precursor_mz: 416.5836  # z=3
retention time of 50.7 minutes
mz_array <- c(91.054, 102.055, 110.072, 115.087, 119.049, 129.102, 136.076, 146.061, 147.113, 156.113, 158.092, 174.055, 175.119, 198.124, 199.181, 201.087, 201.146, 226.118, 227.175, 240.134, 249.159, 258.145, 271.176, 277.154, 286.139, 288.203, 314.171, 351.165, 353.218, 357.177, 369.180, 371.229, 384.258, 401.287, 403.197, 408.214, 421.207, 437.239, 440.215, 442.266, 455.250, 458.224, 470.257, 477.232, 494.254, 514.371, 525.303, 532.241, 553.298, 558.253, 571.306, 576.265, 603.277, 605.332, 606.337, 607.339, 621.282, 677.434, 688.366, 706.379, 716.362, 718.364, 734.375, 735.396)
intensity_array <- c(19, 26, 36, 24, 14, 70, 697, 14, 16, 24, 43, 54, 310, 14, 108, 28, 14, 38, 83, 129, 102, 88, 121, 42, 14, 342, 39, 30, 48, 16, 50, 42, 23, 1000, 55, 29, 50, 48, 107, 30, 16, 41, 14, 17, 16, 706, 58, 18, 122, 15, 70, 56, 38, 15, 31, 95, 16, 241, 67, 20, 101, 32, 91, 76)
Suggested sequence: EKEALYIILR
Confidence: 0.99
Could also be: nothing close
PTMs: none
Calculated monoisotopic mass: 1246.7285 Da
Measured neutral mass: 1246.729 Da
Order not shown by the fragments: E1-K2, E3-A4
Explained peaks:
| m/z | ion |
|---|---|
| 102.06 | a1+ |
| 136.08 | imm. Y |
| 158.09 | y1-NH3+ |
| 175.12 | y1+ |
| 199.18 | int. II-CO |
| 201.09 | int. EA |
| 201.15 | y3++ |
| 227.18 | int. II |
| 240.13 | b2-H2O+ |
| 258.15 | b2+ |
| 271.18 | y2-NH3+ |
| 277.15 | b5-H2O++ |
| 288.20 | y2+ |
| 314.17 | int. EAL |
| 369.18 | b3-H2O+ |
| 384.26 | y3-NH3+ |
| 401.29 | y3+ |
| 440.22 | b4-H2O+ |
| 442.27 | int. KEAL |
| 458.22 | b4+ |
| 477.23 | int. EALY |
| 514.37 | y4+ |
| 553.30 | b5-H2O+ |
| 571.31 | b5+ |
| 677.43 | y5+ |
| 706.38 | a6+ |
| 716.36 | b6-H2O+ |
| 734.38 | b6+ |

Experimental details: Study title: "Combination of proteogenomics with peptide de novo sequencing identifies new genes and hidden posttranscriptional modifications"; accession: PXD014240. The analysed material came from Sordaria macrospora. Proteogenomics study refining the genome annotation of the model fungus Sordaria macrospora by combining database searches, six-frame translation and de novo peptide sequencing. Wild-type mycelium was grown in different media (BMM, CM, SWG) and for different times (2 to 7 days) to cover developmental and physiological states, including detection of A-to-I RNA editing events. Experimental condition: strain: R19027 (wild type); genotype: wild type; genome: PRJNA391581; material: mycelium; time: 7 days; medium: BMM liquid medium; method: trypsin digestion, pH 8. Protease used: trypsin.